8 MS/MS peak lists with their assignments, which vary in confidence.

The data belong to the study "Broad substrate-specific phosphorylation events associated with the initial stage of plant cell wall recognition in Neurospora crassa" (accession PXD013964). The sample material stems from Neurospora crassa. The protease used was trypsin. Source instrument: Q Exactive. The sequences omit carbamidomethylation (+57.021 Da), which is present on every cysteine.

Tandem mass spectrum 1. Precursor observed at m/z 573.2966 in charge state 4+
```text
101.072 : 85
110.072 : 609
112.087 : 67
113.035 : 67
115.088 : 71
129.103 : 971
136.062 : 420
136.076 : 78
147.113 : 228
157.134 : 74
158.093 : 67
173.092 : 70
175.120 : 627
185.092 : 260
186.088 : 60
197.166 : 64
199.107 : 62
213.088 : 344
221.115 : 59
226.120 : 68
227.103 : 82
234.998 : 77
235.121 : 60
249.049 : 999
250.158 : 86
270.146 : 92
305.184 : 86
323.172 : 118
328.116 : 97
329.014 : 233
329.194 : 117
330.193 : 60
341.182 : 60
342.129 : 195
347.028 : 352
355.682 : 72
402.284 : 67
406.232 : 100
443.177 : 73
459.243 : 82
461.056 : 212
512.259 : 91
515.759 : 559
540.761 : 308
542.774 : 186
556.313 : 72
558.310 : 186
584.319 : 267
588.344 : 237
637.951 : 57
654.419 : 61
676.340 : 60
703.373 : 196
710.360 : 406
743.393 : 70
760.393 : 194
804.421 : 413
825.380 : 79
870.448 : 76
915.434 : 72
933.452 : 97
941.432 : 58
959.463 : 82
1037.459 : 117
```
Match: KLAIVHHPDKNPDDPTAHER
Confidence: probable, 90%
Other candidates: n/a
Cleavages seen: 6 of 19; Residues the ladder does not order: K1-N11, P12-D13, P15-T16, H18-E19
What each peak is:
- Imm-H, 110.072
- Imm-R-NH3, 112.087
- y1-NH3+, 158.093
- y1+, 175.120
- y3++, 221.115
- y6++, 355.682
- y4+, 512.259
- y6+, 710.360
- y7+, 825.380
- y9+, 1037.459

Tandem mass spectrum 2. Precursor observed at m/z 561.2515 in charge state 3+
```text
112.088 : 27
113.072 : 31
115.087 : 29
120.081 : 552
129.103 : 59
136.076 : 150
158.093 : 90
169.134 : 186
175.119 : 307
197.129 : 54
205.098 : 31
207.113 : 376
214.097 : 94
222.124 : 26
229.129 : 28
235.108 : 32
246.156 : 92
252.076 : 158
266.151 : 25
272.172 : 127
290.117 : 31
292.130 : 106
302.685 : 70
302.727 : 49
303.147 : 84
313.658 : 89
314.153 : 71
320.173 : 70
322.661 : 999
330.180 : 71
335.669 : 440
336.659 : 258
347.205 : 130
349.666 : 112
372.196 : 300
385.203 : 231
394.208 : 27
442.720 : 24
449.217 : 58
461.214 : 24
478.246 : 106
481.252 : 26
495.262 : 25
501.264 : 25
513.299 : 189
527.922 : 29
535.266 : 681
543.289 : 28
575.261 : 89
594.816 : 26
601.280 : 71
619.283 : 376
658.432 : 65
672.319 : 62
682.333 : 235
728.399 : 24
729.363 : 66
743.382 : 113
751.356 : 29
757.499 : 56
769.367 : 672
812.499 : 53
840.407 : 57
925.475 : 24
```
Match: YRETS[Phospho]PVSFGMTAR
Confidence: favoured, 80%
Other candidates: YRET[Phospho]SPVSFGMTAR - outside chance, 20%
These differ only in where the modification sits.
What each peak is (first sequence):
- Imm-R-NH3, 112.088
- Imm-F, 120.081
- Imm-Y, 136.076
- y1-NH3+, 158.093
- internal PV-CO, 169.134
- y1+, 175.119
- internal PV, 197.129
- internal FG, 205.098
- internal SF-CO, 207.113
- y2-NH3+, 229.129
- internal SF, 235.108
- y2+, 246.156
- internal GMT, 290.117
- internal SFG, 292.130
- b2-NH3+, 303.147
- b2+, 320.173
- y3-NH3+, 330.180
- y3+, 347.205
- b3+, 449.217
- y4-NH3+, 461.214
- y4+, 478.246
- y5+, 535.266
- b5-H3PO4+, 619.283
- y6+, 682.333
- y7-H2O+, 751.356
- y7+, 769.367

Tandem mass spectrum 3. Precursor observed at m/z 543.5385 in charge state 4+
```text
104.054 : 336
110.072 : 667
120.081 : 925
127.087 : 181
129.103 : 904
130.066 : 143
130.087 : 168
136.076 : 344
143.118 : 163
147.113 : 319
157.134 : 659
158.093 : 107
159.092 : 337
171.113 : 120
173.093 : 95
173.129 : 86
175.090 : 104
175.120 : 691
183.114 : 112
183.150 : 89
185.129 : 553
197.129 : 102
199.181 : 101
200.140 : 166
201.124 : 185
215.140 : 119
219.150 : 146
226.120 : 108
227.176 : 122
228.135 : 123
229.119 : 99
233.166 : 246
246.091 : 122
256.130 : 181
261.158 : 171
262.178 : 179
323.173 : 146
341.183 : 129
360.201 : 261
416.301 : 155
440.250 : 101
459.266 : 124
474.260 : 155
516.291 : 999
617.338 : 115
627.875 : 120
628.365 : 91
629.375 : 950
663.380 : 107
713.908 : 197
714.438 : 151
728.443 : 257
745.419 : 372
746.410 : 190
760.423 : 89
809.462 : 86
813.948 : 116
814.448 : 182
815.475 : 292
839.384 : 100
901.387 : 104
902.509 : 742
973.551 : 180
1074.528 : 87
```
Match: MNLWHPERPHLTAGDIKR
Confidence: probable, 90%
Other candidates: n/a
Cleavages seen: 5 of 17; Residues the ladder does not order: M1-N2, L3-W4, P6-D15, I16-K17
What each peak is:
- Imm-M, 104.054
- Imm-H, 110.072
- y1-NH3+, 158.093
- Imm-W, 159.092
- y1+, 175.120
- y3-NH3++, 200.140
- b2+, 246.091
- y3+, 416.301
- y13++, 745.419
- y14++, 813.948
- y14++ M+1, 814.448

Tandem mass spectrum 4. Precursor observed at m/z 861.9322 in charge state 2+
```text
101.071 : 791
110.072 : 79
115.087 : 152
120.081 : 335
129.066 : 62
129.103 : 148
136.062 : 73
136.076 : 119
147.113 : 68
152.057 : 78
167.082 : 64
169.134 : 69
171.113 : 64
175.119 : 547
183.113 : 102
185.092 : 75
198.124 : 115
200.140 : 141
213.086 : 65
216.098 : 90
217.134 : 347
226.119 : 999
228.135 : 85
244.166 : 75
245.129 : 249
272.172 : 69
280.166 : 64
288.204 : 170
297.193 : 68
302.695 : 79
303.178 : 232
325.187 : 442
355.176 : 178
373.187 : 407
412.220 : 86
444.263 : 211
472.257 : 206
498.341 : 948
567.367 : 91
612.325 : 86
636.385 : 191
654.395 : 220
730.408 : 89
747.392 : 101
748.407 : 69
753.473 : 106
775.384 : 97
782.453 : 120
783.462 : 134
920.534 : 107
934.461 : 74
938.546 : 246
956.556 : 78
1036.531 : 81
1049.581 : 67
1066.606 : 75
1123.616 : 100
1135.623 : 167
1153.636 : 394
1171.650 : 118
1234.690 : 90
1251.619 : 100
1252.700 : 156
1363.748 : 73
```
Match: FPQVSQGQVSS[Phospho]PIIR
Confidence: probable, 90%
Other candidates: FPQVSQGQVS[Phospho]SPIIR - outside chance, 5%
These differ only in where the modification sits.
Cleavages seen: 7 of 14; Residues the ladder does not order: F1-P2, S5-Q6, G7-S11, P12-I13
What each peak is (first sequence):
- Imm-Q, 101.071
- Imm-F, 120.081
- y1+, 175.119
- internal PQ-CO, 198.124
- internal QV-CO, 200.140
- internal SQ, 216.098
- a2+, 217.134
- internal PQ, 226.119
- internal QV, 228.135
- b2+, 245.129
- y2+, 288.204
- internal PQV, 325.187
- b3-H2O+, 355.176
- b3+, 373.187
- internal PQVS, 412.220
- a4+, 444.263
- b4+, 472.257
- y4+, 498.341
- y5-H3PO4+, 567.367
- y6-H3PO4+, 654.395
- y9-H3PO4+, 938.546
- y9+, 1036.531
- y10-H3PO4+, 1066.606
- y11-H3PO4+, 1153.636
- y11+, 1251.619
- y12-H3PO4+, 1252.700

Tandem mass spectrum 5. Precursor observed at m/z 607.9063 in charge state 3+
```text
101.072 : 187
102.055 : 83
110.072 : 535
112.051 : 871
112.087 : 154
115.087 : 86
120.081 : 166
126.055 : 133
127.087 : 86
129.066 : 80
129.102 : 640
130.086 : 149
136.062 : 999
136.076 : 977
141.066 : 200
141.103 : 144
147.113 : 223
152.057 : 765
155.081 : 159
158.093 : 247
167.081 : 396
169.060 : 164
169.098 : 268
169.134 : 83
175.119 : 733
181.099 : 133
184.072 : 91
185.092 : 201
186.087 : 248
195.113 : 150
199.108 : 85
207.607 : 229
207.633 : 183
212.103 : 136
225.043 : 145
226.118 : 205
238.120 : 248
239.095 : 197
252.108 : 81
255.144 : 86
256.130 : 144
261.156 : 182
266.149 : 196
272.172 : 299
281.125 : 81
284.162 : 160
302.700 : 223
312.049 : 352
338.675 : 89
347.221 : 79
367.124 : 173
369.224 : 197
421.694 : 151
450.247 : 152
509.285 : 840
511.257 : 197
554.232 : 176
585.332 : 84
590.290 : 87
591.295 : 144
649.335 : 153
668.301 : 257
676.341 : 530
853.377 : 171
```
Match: NT[Phospho]GGNQYTDDPEFQR
Confidence: outside chance, 35%
Other candidates: NTGGNQYT[Phospho]DDPEFQR - outside chance, 35%; NTGGNQY[Phospho]TDDPEFQR - outside chance, 20%
These differ only in where the modification sits.
What each peak is (first sequence):
- Imm-Q, 101.072
- Imm-E, 102.055
- Imm-R-NH3, 112.087
- Imm-F, 120.081
- Imm-Y, 136.076
- y1-NH3+, 158.093
- y1+, 175.119
- y5++, 338.675
- y3+, 450.247
- b6-H3PO4+, 554.232
- y5+, 676.341

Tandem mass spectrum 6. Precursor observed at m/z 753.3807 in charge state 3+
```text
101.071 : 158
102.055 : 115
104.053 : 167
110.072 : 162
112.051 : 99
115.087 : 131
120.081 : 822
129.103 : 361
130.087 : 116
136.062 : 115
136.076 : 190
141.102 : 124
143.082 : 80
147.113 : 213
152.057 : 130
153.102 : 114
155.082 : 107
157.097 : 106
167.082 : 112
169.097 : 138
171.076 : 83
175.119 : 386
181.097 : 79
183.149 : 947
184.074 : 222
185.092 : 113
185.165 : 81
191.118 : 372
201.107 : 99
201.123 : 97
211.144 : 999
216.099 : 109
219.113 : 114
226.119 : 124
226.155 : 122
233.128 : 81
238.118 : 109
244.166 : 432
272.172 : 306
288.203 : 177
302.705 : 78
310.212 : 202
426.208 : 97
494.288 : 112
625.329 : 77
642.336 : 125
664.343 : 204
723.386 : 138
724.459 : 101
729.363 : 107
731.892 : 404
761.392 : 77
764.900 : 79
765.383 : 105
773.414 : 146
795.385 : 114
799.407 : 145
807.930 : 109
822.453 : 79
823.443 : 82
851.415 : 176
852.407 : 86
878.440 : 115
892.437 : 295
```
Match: AFPLVST[Phospho]PGENNNLNRPLPK
Confidence: probable, 85%
Other candidates: n/a
Cleavages seen: 4 of 19; Residues the ladder does not order: A1-F2, P3-T7, P8-L18
What each peak is:
- Imm-E, 102.055
- Imm-F, 120.081
- y1-H2O+, 129.103
- y1-NH3+, 130.087
- y1+, 147.113
- a2+, 191.118
- b2+, 219.113
- y2-H2O+, 226.155
- y2+, 244.166
- internal PLV, 310.212
- y13-NH3++, 723.386
- y13++, 731.892
- y14-H3PO4++, 773.414

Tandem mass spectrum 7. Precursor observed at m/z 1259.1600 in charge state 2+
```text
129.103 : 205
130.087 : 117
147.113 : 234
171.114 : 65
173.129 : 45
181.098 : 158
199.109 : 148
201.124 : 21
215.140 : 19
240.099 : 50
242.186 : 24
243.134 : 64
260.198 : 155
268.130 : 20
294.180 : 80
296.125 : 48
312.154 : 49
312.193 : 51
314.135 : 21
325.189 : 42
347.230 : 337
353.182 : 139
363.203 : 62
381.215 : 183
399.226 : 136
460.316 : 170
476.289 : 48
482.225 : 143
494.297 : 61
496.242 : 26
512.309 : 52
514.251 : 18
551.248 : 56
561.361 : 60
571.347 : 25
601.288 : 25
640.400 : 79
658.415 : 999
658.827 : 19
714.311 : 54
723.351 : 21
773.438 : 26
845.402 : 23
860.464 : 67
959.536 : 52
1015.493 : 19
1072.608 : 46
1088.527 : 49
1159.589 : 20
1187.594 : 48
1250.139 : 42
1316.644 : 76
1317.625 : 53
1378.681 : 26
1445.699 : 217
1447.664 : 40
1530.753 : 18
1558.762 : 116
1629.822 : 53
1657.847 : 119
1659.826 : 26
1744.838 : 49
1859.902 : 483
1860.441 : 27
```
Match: [Gln->pyro-Glu]-QQLESYISRVEEIVSDPTLSLK
Confidence: secure, 99%
Other candidates: n/a
Cleavages seen: 17 of 21; Residues the ladder does not order: Q1-Q2, S5-I7, S8-R9
What each peak is:
- y1-H2O+, 129.103
- y1-NH3+, 130.087
- y1+, 147.113
- internal PT-CO, 171.114
- internal IS-CO, 173.129
- internal PT-H2O, 181.098
- internal PT, 199.109
- internal IS, 201.124
- internal TL, 215.140
- b2+, 240.099
- y2-H2O+, 242.186
- internal LE, 243.134
- y2+, 260.198
- internal PTL-H2O, 294.180
- internal DPT-H2O, 296.125
- internal PTL, 312.193
- internal DPT, 314.135
- a3+, 325.189
- y3+, 347.230
- b3+, 353.182
- internal PTLS, 399.226
- y4+, 460.316
- b4+, 482.225
- internal PTLSL, 512.309
- b5-H2O+, 551.248
- y5+, 561.361
- y6-H2O+, 640.400
- y6+, 658.415
- b11++, 658.827
- b6-H2O+, 714.311
- b12++, 723.351
- y7+, 773.438
- b7+, 845.402
- y8+, 860.464
- y9+, 959.536
- y10+, 1072.608
- b9+, 1088.527
- b10+, 1187.594
- precursor-H2O++, 1250.139
- b11+, 1316.644
- b12+, 1445.699
- b13+, 1558.762
- b14+, 1657.847
- b16+, 1859.902

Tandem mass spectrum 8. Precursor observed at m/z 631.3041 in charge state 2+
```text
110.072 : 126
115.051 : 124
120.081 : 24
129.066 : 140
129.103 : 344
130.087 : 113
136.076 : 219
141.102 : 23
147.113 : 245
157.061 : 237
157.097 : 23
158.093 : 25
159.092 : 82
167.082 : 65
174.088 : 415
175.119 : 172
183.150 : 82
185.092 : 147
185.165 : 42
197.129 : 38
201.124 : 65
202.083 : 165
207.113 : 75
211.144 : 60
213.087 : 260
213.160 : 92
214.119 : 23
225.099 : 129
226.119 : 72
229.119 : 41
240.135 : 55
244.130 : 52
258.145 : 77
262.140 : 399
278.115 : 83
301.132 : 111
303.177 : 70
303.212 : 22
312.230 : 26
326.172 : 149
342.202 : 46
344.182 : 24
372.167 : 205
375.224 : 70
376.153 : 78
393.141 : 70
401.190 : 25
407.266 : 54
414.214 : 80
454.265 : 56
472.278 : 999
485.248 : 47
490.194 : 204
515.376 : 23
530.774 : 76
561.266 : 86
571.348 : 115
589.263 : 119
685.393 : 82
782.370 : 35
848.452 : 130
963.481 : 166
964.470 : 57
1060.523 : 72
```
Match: NSPDYNVPIDK
Confidence: secure, 99%
Other candidates: n/a
Cleavages seen: 9 of 10; Residues the ladder does not order: N1-S2
What each peak is:
- y1-H2O+, 129.103
- y1-NH3+, 130.087
- Imm-Y, 136.076
- y1+, 147.113
- internal SP-CO, 157.097
- internal SP-H2O, 167.082
- a2+, 174.088
- internal PI-CO, 183.150
- internal SP, 185.092
- internal VP, 197.129
- internal ID-CO, 201.124
- b2+, 202.083
- internal PI, 211.144
- internal PD, 213.087
- internal NV, 214.119
- internal ID, 229.119
- y2-H2O+, 244.130
- y2+, 262.140
- internal YN, 278.115
- internal PID, 326.172
- y3+, 375.224
- internal PDY, 376.153
- internal DYN, 393.141
- y4-H2O+, 454.265
- y4+, 472.278
- internal PDYN, 490.194
- y9++, 530.774
- y5+, 571.348
- internal PDYNV, 589.263
- y6+, 685.393
- y7+, 848.452
- y8+, 963.481
- y9+, 1060.523